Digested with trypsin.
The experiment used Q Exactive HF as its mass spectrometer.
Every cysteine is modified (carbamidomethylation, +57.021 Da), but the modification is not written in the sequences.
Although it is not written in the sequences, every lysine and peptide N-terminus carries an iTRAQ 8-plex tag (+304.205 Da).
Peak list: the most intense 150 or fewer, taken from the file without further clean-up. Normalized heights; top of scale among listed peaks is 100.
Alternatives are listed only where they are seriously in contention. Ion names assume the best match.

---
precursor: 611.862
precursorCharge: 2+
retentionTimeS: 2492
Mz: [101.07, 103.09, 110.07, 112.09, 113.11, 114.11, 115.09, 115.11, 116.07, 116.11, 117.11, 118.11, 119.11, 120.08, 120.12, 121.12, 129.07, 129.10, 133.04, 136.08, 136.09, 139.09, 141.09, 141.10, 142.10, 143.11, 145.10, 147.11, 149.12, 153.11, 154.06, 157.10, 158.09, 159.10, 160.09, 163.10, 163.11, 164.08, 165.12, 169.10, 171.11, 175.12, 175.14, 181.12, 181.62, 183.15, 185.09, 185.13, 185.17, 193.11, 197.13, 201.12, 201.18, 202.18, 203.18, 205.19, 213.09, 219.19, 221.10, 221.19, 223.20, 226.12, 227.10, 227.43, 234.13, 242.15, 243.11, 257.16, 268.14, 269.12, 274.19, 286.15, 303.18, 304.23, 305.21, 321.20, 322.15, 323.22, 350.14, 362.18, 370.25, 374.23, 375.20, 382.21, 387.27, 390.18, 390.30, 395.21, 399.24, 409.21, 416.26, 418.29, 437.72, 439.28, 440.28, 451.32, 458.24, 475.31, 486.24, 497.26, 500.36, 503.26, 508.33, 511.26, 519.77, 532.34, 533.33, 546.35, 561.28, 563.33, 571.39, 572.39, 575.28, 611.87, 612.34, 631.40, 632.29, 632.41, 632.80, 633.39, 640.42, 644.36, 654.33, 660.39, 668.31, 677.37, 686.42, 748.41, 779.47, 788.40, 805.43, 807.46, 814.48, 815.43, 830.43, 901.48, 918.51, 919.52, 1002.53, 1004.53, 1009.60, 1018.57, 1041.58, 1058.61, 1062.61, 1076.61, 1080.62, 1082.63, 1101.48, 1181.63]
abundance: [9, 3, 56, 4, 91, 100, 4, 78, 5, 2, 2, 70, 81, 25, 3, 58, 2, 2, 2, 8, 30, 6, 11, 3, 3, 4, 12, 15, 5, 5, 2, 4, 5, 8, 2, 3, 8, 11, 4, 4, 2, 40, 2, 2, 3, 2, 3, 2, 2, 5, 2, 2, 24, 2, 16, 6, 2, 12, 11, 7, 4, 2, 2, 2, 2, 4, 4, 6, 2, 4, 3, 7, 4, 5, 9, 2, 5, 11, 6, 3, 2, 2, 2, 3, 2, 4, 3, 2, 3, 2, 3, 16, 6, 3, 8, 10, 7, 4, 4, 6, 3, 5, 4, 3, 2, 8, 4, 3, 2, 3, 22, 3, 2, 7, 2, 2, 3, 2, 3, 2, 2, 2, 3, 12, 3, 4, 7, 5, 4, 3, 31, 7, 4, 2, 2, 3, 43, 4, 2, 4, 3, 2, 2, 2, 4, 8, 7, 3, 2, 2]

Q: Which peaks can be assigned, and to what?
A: 175.12 (y1), 303.18 (y2), 416.26 (y3), 563.33 (y4), 677.37 (y5), 748.41 (y6), 805.43 (y7), 418.29 (b1), 475.31 (b2), 546.35 (b3), 660.39 (b4), 807.46 (b5), 158.09 (y1-NH3), 286.15 (y2-NH3), 399.24 (y3-NH3), 788.40 (y7-NH3), 390.30 (a1), 779.47 (a5), 611.87 (precursor 2+), 243.11 (int GAN), 390.18 (int GANF), 503.26 (int NFLQ), 101.07 (Imm-Q), 112.09 (Imm-R-NH3), 113.11 (reporter), 114.11 (reporter), 115.11 (reporter), 116.11 (reporter), 117.11 (reporter), 118.11 (reporter), 119.11 (reporter), 120.12 (reporter), 121.12 (reporter)

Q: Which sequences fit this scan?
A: IGANFLQR
Probability: 99%

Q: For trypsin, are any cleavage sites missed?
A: None present.

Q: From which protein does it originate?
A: Aspartate aminotransferase (A0A8C2SH06), residues 140 to 147 (shared; other genes: 3).